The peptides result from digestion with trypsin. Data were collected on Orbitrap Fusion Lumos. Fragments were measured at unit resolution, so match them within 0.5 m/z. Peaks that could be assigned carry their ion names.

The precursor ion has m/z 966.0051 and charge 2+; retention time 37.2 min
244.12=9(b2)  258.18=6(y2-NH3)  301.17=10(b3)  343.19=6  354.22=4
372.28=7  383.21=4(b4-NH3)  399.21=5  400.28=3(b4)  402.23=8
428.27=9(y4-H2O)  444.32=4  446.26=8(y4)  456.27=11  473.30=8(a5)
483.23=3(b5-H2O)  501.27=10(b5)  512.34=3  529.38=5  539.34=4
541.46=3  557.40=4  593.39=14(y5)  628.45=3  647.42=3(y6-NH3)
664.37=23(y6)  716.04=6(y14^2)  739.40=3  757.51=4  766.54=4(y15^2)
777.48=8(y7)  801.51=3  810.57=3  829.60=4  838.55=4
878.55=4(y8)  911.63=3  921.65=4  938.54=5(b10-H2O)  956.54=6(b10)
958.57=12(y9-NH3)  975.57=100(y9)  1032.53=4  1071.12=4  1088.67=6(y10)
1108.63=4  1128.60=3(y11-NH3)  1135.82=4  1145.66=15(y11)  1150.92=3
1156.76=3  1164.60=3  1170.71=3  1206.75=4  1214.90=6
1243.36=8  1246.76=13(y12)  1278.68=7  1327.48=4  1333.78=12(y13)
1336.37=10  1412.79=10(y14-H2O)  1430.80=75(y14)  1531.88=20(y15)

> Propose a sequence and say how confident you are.
GWGVTPSTGIPTIAFGNQK
Certainty: confident

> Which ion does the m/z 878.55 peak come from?
The identity of the m/z 878.55 peak is y8: the last 8 residues (TIAFGNQK), charge 1+.

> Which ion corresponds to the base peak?
For m/z 975.57, the assignment is y9: the last 9 residues (PTIAFGNQK), charge 1+.

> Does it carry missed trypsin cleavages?
Zero.

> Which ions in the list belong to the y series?
y4, y5, y6, y7, y8, y9, y10, y11, y12, y13, y14 and y15.